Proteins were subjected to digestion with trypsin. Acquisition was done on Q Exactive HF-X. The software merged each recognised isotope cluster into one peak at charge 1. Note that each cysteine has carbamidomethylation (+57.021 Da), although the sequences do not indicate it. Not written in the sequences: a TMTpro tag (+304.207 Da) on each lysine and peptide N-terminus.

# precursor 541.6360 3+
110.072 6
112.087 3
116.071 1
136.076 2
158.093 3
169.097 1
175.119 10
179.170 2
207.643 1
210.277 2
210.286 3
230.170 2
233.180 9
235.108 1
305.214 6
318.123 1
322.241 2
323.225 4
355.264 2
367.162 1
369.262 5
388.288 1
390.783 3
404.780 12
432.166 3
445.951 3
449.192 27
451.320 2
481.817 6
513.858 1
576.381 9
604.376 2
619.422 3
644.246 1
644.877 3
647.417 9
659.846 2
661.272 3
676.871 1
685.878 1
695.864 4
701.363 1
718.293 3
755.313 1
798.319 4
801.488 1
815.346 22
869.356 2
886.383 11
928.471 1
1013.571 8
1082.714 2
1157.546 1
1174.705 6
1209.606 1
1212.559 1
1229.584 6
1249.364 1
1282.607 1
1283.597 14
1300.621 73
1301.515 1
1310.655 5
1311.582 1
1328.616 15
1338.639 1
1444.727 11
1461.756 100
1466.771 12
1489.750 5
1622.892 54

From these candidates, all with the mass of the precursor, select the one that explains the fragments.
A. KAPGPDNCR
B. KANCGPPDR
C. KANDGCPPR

Which one? A, KAPGPDNCR.

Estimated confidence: 0.99
Peak annotations:
112.087  immonium R-NH3
158.093  y1-NH3
175.119  y1
305.214  intact tag
318.123  y2-NH3
367.162  internal PGPD
369.262  b1^2
404.780  b2^2
432.166  y3-NH3
449.192  y3
481.817  b4^2
644.246  y5-NH3
644.877  b7^2
661.272  y5
718.293  y6
798.319  y7-NH3
815.346  y7
869.356  y8-NH3
886.383  y8
1174.705  b6
1622.892  prec